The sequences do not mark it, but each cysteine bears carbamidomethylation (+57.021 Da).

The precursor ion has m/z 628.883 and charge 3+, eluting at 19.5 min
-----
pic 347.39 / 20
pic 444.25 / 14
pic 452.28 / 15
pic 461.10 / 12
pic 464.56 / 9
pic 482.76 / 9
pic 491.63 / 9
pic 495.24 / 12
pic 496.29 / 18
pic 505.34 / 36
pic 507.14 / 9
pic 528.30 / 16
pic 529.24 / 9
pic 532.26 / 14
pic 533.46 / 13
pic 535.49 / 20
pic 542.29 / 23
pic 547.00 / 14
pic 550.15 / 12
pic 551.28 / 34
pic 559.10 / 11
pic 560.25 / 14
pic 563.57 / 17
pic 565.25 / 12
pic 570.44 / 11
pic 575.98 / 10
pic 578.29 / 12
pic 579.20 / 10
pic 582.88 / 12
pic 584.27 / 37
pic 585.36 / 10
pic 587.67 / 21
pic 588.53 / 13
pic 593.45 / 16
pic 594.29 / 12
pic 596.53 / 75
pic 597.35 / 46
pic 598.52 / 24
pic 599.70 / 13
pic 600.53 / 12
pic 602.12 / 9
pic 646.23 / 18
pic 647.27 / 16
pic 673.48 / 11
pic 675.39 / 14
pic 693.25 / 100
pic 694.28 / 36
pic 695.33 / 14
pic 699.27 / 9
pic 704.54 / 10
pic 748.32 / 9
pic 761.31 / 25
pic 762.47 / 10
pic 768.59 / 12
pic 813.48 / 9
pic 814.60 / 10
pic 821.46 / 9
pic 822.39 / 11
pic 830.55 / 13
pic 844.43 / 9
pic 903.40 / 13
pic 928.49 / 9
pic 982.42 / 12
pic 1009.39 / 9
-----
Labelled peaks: 495.24 -> y3+, 693.25 -> y5+, 822.39 -> y6+, 982.42 -> y7+, 491.63 -> y7++, 559.10 -> b4+, 646.23 -> b5+, 903.40 -> b7+, 452.28 -> b7++, 532.26 -> b8++, 596.53 -> b9++ or y4+, 694.28 -> y5+ M+1
Best hit: THCCSPCCQ(deam)PTCCR (probable, 85%) / THCCSPCCQPTCCR isolated at M+1 (outside chance, 10%)
Modifications: deamidation on Q9
Molecular formula: C68H109N25O26S6
Theoretical neutral mass: 1883.6300 Da
Explained intensity: 30%
Backbone bonds with an ion: 6 of 13
Measured neutral mass: 1883.627 Da
Residues whose order the peaks leave open: T1-C4, P6-C7, P10-T11, C12-R14

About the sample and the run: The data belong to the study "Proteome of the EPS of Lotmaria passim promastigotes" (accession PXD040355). Peptides were generated by digestion with trypsin. These are CID spectra acquired on LTQ Orbitrap Velos. MS2 resolution: low (0.5 m/z tolerance).